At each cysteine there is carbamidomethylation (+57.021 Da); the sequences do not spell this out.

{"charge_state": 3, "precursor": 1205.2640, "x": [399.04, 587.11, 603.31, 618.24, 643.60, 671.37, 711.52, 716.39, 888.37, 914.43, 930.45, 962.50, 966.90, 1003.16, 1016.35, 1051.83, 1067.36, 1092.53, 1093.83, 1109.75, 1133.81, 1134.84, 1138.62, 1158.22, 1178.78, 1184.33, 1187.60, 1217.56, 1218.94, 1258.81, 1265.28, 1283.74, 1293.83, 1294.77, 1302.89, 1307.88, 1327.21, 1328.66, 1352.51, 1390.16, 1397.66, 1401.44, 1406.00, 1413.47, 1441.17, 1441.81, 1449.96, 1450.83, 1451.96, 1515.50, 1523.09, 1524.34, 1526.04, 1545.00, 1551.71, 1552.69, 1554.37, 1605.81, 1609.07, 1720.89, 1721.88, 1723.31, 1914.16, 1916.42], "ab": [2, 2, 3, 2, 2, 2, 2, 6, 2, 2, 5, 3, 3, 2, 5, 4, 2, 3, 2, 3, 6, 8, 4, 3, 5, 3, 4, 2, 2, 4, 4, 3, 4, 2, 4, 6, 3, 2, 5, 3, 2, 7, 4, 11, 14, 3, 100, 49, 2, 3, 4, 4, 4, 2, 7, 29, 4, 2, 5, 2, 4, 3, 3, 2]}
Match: VLWIGFPPTATQCNDEQILHN[+0.9840]AMILFGEIER (likely, 70%); VLWIGFPPTATQCNDEQ[+0.9840]ILHNAMILFGEIER (long shot, 10%)
Positional isomers that this scan does not fully resolve.
What each peak is (best match): y5 (603.31), b6 (716.39), y29+++ (1134.84), y10 (1178.78), b21++ (1218.94), y24++ (1401.44), y25-H2O++ or y25-NH3++ (1441.17), y25++ (1449.96), y16 (1914.16)

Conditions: Sample: Arabidopsis thaliana. The digestion used trypsin. Acquisition was done on LTQ Orbitrap Velos. Low-resolution MS/MS; allow 0.5 m/z on fragment masses.